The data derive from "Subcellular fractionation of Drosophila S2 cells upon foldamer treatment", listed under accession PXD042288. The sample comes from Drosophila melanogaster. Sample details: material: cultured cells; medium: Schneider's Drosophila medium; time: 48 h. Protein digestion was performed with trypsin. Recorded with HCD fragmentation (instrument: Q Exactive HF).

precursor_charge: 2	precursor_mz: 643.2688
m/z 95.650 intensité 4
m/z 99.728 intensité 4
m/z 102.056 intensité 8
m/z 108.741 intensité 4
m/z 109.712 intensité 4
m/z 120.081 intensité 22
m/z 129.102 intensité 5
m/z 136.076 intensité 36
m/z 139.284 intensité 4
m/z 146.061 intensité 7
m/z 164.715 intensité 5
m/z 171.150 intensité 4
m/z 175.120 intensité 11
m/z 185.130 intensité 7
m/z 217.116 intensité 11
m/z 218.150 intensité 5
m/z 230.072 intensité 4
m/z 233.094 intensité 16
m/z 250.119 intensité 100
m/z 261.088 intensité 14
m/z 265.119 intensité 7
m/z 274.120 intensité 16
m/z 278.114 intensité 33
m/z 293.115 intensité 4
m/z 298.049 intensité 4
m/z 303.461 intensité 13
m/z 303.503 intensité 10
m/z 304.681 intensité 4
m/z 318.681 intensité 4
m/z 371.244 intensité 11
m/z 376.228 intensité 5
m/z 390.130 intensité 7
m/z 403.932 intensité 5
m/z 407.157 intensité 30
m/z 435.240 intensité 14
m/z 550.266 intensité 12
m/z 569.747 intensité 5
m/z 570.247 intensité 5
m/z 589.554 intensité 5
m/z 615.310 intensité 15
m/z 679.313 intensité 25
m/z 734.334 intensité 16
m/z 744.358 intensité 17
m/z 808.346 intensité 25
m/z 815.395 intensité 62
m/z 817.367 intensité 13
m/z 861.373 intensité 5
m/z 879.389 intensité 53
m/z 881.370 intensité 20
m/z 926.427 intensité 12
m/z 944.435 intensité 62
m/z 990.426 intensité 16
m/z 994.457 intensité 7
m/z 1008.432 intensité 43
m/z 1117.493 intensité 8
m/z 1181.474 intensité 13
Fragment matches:
ion	m/z
y1	175.120
y3	435.240
y4	550.266
y5	679.313
y6	808.346
y7	879.389
y8	1008.432
b2	278.114
b3	407.157
y3-CH4SO	371.244
y5-CH4SO	615.310
y6-CH4SO	744.358
y7-CH4SO	815.395
y7-H2O	861.373
y8-CH4SO	944.435
y8-H2O	990.426
b2-NH3	261.088
b3-NH3	390.130
a2	250.119
internal YE-CO	265.119
internal YE	293.115
imm E	102.056
imm Y	136.076
Top candidate: NYEAEEDLM[Oxidation]R, 0.90
Chemical formula: C52H80N14O22S; Theoretical neutral mass: 1284.5292 Da; Precursor mass error: -4.8 ppm; Intensity explained: 69%; Bond coverage: 7 of 9; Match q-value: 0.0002; Source protein: Crammer (cer, A1ZBK7); Location: 19-28; Taxon: Drosophila melanogaster; Residues the ladder does not order: N1-Y2, L8-M9